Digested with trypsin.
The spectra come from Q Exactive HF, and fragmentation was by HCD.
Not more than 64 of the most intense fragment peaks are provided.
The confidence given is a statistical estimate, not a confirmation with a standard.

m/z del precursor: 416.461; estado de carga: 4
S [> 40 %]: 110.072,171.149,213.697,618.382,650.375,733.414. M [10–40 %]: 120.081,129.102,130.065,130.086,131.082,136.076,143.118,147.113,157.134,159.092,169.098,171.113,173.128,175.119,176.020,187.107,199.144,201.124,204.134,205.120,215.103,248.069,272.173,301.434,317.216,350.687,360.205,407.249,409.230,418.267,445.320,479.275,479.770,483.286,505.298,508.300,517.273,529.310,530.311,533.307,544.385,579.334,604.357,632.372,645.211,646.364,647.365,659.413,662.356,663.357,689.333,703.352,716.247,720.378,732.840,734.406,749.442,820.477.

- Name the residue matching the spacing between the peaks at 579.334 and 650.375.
  Gap: 71.041 | Match: alanine (A) | Residue mass: 71.037

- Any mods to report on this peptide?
  Yes, as follows: carbamidomethylation on C4.

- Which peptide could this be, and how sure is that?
    VVSC(cam)MEHAVAAVHPR, probability 0.99

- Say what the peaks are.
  {"171.15": "a2", "110.07": "Imm-H", "650.38": "y6", "272.17": "y2", "175.12": "y1", "749.44": "y7", "409.23": "y3", "820.48": "y8", "579.33": "y5", "508.30": "y4", "199.14": "b2", "689.33": "y12^2+", "732.84": "y13^2+", "479.28": "y9^2+", "205.12": "y3^2+"}
Probably mixed in: VDLSTIGK/2 at m/z 416.74, with y1 147.11, y2 204.13, b2 215.10, y3 317.22, y4 418.27, y5 505.30, y6 618.38, y7 733.41